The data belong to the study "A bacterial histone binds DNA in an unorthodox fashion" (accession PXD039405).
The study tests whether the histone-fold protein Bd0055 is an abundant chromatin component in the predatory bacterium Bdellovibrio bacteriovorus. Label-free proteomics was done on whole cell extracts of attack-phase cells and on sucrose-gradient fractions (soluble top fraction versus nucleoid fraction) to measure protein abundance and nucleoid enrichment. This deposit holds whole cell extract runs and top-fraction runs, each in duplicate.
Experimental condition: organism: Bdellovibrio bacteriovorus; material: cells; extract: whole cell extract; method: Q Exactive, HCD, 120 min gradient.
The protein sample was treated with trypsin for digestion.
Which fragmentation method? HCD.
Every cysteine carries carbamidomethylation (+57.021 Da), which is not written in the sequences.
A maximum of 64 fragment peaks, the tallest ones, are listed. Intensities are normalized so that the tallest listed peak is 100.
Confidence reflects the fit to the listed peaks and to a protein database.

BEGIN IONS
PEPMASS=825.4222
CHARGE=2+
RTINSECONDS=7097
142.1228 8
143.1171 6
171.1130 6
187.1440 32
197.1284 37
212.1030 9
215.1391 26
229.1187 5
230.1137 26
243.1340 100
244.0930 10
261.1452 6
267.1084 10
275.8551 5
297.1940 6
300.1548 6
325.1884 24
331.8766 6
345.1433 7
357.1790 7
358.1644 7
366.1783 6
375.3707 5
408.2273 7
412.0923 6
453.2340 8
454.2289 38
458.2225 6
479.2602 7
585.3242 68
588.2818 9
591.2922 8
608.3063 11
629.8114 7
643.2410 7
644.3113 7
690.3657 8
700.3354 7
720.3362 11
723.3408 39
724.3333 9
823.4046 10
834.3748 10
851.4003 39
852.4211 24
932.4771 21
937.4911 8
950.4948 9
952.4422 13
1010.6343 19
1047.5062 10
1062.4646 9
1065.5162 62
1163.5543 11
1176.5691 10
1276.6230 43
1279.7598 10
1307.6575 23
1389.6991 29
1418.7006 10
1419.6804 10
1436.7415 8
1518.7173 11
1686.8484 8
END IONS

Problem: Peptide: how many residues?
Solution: Number of residues: 15.

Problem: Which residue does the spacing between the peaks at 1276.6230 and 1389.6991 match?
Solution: The gap comes to 113.0761. The residue that fits is leucine or isoleucine (L/I), residue mass 113.0841.

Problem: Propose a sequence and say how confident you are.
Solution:
* ITQDELVHEPGGLEL 99%

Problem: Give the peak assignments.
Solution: 143.12 internal GL-CO; 171.11 internal GL; 187.14 a2; 197.13 b2-H2O; 212.10 internal PGG; 215.14 b2; 230.11 internal TQ; 243.13 y2-H2O; 244.09 internal QD; 261.15 y2; 267.11 internal HE; 300.15 internal GLE; 325.19 b3-H2O; 345.14 internal TQD; 357.18 internal GGLE; 366.18 internal VHE; 454.23 internal PGGLE; 458.22 b4; 479.26 internal ELVH; 585.32 y6; 629.81 b12-H2O²⁺; 932.48 y9-H2O; 950.49 y9; 1047.51 b9-H2O; 1065.52 b9; 1276.62 b12; 1307.66 y12; 1389.70 b13; 1418.70 y13-NH3; 1518.72 b14

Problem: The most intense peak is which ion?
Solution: Peak at m/z 243.1340, assigned y2-H2O: the last 2 residues (EL), charge 1+ after loss of water.